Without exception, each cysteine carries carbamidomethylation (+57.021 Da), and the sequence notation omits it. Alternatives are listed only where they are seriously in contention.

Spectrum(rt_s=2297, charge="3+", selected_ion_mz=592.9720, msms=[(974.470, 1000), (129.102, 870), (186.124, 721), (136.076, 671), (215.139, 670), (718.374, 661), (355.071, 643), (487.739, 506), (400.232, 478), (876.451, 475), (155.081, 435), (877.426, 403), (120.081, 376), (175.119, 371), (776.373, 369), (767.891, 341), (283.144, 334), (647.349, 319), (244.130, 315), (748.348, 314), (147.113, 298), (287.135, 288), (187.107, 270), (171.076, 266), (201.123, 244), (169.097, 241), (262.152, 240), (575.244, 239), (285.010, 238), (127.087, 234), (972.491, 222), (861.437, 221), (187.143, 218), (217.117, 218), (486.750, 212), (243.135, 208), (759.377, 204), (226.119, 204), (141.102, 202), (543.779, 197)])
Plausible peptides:
1) LESTDKNKLEDLESR, probability 0.90
Theoretical neutral mass: 1775.8901 Da | Intensity explained: 22% | Bonds covered: 5 of 14 | Source protein: Emp24p/erv25p-related protein (ERP1, A0ABP0ARY8) | Protein positions: 142-156 | Precursor neutral mass: 1775.894 Da | Residues whose order the peaks leave open: L1-E2, S3-K8, E10-E13
Annotation: 175.119 = y1 | 215.139 = a2 | 243.135 = b2 | 244.130 = y4-17^2 | 262.152 = y2 | 486.750 = y8-17^2 | 543.779 = y9-17^2 | 748.348 = y6 | 759.377 = y13-17^2 | 767.891 = y13^2 | 861.437 = y7

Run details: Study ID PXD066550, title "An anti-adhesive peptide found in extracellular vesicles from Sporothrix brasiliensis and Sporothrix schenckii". The sample material stems from Sporothrix sp. Protein digestion was performed with trypsin. Recorded with HCD fragmentation (instrument: Orbitrap Exploris 480).